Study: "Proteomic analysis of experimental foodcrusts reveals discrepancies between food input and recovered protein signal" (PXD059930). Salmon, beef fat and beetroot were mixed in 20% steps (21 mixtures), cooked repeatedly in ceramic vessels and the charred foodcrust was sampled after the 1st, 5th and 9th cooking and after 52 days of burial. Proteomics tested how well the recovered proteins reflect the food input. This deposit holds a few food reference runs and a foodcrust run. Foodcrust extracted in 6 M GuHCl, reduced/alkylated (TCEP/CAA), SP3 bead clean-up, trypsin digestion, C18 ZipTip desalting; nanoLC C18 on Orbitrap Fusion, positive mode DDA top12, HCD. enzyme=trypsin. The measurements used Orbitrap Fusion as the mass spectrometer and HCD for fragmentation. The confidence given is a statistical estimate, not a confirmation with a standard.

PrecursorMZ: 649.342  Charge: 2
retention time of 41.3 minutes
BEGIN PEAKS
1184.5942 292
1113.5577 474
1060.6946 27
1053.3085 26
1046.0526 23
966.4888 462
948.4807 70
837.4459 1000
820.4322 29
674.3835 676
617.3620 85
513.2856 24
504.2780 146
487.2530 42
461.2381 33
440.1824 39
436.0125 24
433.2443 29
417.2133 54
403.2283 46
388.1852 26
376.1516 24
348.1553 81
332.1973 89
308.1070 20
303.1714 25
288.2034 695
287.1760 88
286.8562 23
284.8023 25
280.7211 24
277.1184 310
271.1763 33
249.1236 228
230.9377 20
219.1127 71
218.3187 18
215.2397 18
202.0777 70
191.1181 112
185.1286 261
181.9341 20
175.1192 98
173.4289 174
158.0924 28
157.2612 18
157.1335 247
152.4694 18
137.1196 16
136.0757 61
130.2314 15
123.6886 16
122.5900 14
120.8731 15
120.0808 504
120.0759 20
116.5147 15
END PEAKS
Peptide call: IAFEYGITDLR, probability 99%
Modifications: none; Chemical formula: C60H92N14O18; Theoretical neutral mass: 1296.6714 Da; Share of listed intensity explained: 87%; Bonds covered: 10 of 10; Residues whose order the peaks leave open: none
Fragment annotation: 175.12 y1; 288.20 y2; 403.23 y3; 504.28 y4; 617.36 y5; 674.38 y6; 837.45 y7; 966.49 y8; 1113.56 y9; 1184.59 y10; 185.13 b2; 332.20 b3; 461.24 b4; 158.09 y1-NH3; 271.18 y2-NH3; 487.25 y4-NH3; 948.48 y8-H2O; 157.13 a2; 433.24 a4; 191.12 int. AF-CO; 219.11 int. AF; 249.12 int. FE-CO; 277.12 int. FE; 348.16 int. AFE; 440.18 int. FEY; 120.08 imm(F); 136.08 imm(Y)